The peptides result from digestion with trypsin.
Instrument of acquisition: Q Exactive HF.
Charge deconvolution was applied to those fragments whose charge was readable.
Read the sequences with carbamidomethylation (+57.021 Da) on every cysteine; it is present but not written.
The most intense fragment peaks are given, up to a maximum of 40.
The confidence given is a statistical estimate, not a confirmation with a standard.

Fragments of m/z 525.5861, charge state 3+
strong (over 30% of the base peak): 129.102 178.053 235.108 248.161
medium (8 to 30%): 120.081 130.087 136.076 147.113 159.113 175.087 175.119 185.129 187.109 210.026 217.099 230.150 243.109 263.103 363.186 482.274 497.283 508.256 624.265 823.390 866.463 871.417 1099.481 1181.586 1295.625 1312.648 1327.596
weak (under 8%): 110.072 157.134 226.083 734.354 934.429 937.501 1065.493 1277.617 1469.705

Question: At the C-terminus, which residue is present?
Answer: Lysine, i.e. K.

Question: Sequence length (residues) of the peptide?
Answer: 13 amino acid residues.

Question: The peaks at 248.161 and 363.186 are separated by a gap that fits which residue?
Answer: The peaks are 115.025 apart, matching aspartate (D) with residue mass 115.027.

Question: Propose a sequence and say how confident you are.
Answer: DFNQAKHEEIDTK
Probability: 99%
Could also be: none

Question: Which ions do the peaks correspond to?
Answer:
  110.072 H immonium
  120.081 F immonium
  129.102 y1-H2O
  130.087 y1-NH3
  147.113 y1
  230.150 y2-H2O
  235.108 a2
  243.109 internal NQ
  248.161 y2
  263.103 b2
  363.186 y3
  734.354 y6
  823.390 b7-H2O
  871.417 y7
  1099.481 b9
  1181.586 y10-NH3
  1295.625 y11-NH3
  1312.648 y11
  1327.596 b11

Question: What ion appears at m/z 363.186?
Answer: You are looking at y3 at m/z 363.186, which corresponds to the last 3 residues (DTK), charge 1+.

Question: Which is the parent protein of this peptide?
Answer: Small ribosomal subunit protein eS10A (RPS10A, Q08745, Saccharomyces cerevisiae), residues 26 to 38 (not unique: other genes encoding it, 1).

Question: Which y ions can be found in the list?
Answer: y1, y2, y3, y6, y7 and y11.